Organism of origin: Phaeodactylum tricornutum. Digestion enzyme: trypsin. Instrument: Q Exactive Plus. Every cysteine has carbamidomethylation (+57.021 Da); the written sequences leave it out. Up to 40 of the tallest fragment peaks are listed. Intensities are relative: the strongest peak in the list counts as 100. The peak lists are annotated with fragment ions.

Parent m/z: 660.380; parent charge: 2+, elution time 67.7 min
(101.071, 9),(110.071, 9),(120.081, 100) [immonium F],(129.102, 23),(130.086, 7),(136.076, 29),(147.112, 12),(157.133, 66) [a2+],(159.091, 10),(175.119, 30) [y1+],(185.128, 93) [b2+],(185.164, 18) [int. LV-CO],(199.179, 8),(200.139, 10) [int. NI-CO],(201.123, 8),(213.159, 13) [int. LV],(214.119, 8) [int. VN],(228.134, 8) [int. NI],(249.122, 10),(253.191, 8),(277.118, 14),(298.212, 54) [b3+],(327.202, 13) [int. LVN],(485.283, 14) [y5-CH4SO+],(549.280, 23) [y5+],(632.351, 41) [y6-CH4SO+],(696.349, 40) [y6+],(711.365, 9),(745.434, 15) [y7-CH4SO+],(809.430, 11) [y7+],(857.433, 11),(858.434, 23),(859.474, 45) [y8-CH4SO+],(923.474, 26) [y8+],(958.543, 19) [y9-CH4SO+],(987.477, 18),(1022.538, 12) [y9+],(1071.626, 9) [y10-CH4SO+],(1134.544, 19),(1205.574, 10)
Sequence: AILVNIFGGIM(+15.99)R, probability 99%
Modifications: oxidation on M11; Chemical formula: C60H102N16O15S; Theoretical neutral mass: 1318.7431 Da; Bonds covered: 7 of 11; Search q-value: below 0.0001; Taxon: Phaeodactylum tricornutum; Stretches of unproven order: A1-I2, G8-M11